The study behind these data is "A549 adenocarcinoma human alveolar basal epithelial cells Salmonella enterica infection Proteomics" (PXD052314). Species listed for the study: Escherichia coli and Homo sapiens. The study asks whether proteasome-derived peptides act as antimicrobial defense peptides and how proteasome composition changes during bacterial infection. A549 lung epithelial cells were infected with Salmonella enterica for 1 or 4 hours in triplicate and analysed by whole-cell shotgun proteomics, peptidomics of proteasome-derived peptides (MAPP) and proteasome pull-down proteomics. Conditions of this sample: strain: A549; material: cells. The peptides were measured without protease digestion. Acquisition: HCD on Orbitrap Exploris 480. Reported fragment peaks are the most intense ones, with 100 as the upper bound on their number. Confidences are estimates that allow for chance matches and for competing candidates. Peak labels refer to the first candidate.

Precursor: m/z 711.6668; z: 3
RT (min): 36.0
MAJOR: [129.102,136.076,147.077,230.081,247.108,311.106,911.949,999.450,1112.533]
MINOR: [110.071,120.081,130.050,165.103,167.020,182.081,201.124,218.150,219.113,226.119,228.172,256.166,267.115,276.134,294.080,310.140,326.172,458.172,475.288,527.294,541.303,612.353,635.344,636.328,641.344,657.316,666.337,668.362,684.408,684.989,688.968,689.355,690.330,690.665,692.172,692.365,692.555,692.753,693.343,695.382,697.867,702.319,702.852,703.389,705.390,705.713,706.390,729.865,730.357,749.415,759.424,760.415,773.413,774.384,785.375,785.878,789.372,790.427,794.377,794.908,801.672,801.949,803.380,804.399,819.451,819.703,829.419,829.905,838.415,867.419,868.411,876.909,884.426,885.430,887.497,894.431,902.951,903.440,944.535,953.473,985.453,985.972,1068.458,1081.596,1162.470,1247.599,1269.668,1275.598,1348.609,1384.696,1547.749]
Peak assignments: 110.071 (imm. H), 120.081 (imm. F), 136.076 (imm. Y), 201.124 (y2-NH3), 218.150 (y2), 247.108 (b2-CH4SO), 311.106 (b2), 458.172 (b3), 475.288 (y5), 541.303 (y10++), 612.353 (y6), 635.344 (y12++), 657.316 (y17+++), 690.330 (prec-CH4SO+++), 690.665 (prec-CH4SO+++ 13C), 759.424 (y7), 774.384 (y14++), 829.419 (y15-H2O++), 829.905 (y15-NH3++), 838.415 (y15++), 887.497 (y8), 902.951 (y16-H2O++), 903.440 (y16-NH3++), 911.949 (y16++), 944.535 (y9), 985.453 (y17++), 1081.596 (y10), 1269.668 (y12), 1384.696 (y13), 1547.749 (y14)
Candidate: YM[+15.9949]FQYDSTHGKFHGTVKA [confident]
Monoisotopic mass: 2131.9786 Da; Mass error: +0.0 ppm; Share of listed intensity explained: 37%; Backbone bonds with an ion: 13 of 17; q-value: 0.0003; Organism: Homo sapiens; Measured neutral mass: 2131.979 Da; Residues whose order the peaks leave open: S7-T8, G14-V16, K17-A18